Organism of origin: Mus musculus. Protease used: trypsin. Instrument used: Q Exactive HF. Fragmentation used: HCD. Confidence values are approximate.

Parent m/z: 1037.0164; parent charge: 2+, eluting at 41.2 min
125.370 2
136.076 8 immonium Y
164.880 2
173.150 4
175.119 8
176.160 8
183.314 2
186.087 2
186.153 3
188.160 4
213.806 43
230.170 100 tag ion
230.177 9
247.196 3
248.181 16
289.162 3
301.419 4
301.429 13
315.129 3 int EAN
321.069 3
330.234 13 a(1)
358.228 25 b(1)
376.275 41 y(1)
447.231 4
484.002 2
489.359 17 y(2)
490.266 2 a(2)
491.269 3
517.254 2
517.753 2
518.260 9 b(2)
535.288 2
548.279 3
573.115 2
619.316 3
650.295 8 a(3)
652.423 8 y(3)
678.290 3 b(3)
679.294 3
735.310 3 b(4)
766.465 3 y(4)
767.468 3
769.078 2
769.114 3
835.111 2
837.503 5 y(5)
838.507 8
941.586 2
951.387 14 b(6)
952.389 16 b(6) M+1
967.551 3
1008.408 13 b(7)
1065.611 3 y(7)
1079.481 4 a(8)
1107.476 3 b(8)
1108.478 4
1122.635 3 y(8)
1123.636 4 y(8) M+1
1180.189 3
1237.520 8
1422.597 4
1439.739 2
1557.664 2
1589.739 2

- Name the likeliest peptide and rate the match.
  1) [TMT6plex]-QC[Carbamidomethyl]C[Carbamidomethyl]GTDGVEANYIK[TMT6plex] (99%)

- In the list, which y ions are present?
  y1, y2, y3, y4, y5, y7 and y8.

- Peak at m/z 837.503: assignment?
  You are looking at y(5) at m/z 837.503, which corresponds to the last 5 residues (ANYIK), charge 1+.

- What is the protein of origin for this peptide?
  Splicing factor 3B subunit 1 (Sf3b1, Q99NB9), residues 794 to 807.